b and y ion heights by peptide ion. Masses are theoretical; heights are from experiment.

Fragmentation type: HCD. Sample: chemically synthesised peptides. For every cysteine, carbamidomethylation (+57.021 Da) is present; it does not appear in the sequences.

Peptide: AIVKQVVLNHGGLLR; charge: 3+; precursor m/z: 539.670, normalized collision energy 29
	175.12 (int. 15) (y1+)
	185.13 (int. 38) (b2+)
	284.20 (int. 8) (b3+)
	288.20 (int. 2) (y2+)
	326.70 (int. 34) (y6++)
	369.75 (int. 4) (b7++)
	383.72 (int. 18) (y7++)
	412.29 (int. 2) (b4+)
	458.31 (int. 11) (y4+)
	483.31 (int. 1) (b9++)
	489.80 (int. 13) (y9++)
	515.33 (int. 53) (y5+)
	540.35 (int. 100) (b5+)
	551.84 (int. 13) (b10++)
	580.35 (int. 4) (b11++)
	603.36 (int. 35) (y11++)
	608.86 (int. 2) (b12++)
	639.42 (int. 13) (b6+)
	652.39 (int. 18) (y6+)
	665.40 (int. 3) (b13++)
	667.41 (int. 45) (y12++)
	716.94 (int. 38) (y13++)
	738.49 (int. 12) (b7+)
	766.43 (int. 15) (y7+)
	851.57 (int. 4) (b8+)
	879.52 (int. 11) (y8+)
	965.61 (int. 6) (b9+)
	978.58 (int. 6) (y9+)
	1077.65 (int. 3) (y10+)
	1205.71 (int. 2) (y11+)

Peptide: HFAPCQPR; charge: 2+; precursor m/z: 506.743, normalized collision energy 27
	272.17 (int. 2) (y2+)
	285.13 (int. 72) (b2+)
	329.16 (int. 7) (y5++)
	356.17 (int. 16) (b3+)
	364.68 (int. 1) (y6++)
	560.26 (int. 1) (y4+)
	657.31 (int. 54) (y5+)
	728.35 (int. 100) (y6+)
	741.31 (int. 2) (b6+)
	875.42 (int. 51) (y7+)

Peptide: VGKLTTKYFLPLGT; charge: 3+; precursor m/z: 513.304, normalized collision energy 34
	120.07 (int. 100) (y1+)
	157.10 (int. 12) (b2+)
	177.09 (int. 63) (y2+)
	285.19 (int. 20) (b3+)
	387.22 (int. 15) (y4+)
	398.28 (int. 34) (b4+)
	446.27 (int. 7) (b8++)
	499.32 (int. 12) (b5+)
	519.80 (int. 15) (b9++)
	576.34 (int. 34) (b10++)
	600.37 (int. 10) (b6+)
	624.87 (int. 12) (b11++)
	728.47 (int. 10) (b7+)
	891.53 (int. 5) (b8+)
	1038.60 (int. 5) (b9+)
	1151.68 (int. 10) (b10+)

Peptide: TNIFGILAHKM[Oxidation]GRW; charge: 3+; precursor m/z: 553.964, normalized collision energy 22
	216.10 (int. 48) (b2+)
	329.18 (int. 20) (b3+)
	415.71 (int. 1) (y6++)
	451.23 (int. 2) (y7++)
	476.25 (int. 3) (b4+)
	507.77 (int. 6) (y8++)
	564.31 (int. 4) (y9++)
	592.82 (int. 59) (y10++)
	666.36 (int. 100) (y11++)
	722.90 (int. 53) (y12++)
	779.92 (int. 3) (y13++)

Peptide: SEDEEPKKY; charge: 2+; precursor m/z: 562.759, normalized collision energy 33
	182.08 (int. 17) (y1+)
	217.08 (int. 66) (b2+)
	310.18 (int. 34) (y2+)
	332.11 (int. 30) (b3+)
	397.21 (int. 4) (y6++)
	438.27 (int. 7) (y3+)
	454.72 (int. 29) (y7++)
	461.15 (int. 11) (b4+)
	472.22 (int. 3) (b8++)
	519.24 (int. 13) (y8++)
	535.32 (int. 70) (y4+)
	590.19 (int. 6) (b5+)
	664.37 (int. 16) (y5+)
	793.41 (int. 26) (y6+)
	908.44 (int. 100) (y7+)
	943.44 (int. 12) (b8+)
	1037.48 (int. 4) (y8+)

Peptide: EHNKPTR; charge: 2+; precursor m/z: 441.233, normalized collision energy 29
	175.12 (int. 23) (y1+)
	267.11 (int. 47) (b2+)
	276.17 (int. 5) (y2+)
	308.18 (int. 5) (y5++)
	373.22 (int. 94) (y3+)
	376.71 (int. 51) (y6++)
	381.15 (int. 8) (b3+)
	501.31 (int. 36) (y4+)
	509.25 (int. 1) (b4+)
	615.36 (int. 100) (y5+)

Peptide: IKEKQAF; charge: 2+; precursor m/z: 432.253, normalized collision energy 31
	166.09 (int. 100) (y1+)
	237.12 (int. 22) (y2+)
	242.19 (int. 12) (b2+)
	365.18 (int. 13) (y3+)
	371.23 (int. 8) (b3+)
	375.71 (int. 60) (y6++)
	493.28 (int. 30) (y4+)
	499.32 (int. 8) (b4+)
	622.32 (int. 59) (y5+)
	698.42 (int. 11) (b6+)
	750.41 (int. 85) (y6+)

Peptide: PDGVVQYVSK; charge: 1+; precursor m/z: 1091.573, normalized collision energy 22
	369.18 (int. 11) (b4+)
	468.25 (int. 19) (b5+)
	496.28 (int. 16) (y4+)
	596.30 (int. 32) (b6+)
	624.34 (int. 49) (y5+)
	723.40 (int. 30) (y6+)
	759.37 (int. 71) (b7+)
	858.44 (int. 100) (b8+)
	879.49 (int. 77) (y8+)
	945.47 (int. 45) (b9+)

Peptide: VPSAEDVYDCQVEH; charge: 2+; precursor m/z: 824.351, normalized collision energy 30
	156.08 (int. 55) (y1+)
	197.13 (int. 23) (b2+)
	285.12 (int. 29) (y2+)
	355.20 (int. 17) (b4+)
	599.27 (int. 33) (b6+)
	672.28 (int. 20) (y5+)
	774.82 (int. 100) (y13++)
	950.37 (int. 53) (y7+)
	976.43 (int. 15) (b9+)
	1164.46 (int. 28) (y9+)
	1293.51 (int. 26) (y10+)
	1364.54 (int. 27) (y11+)
	1451.57 (int. 29) (y12+)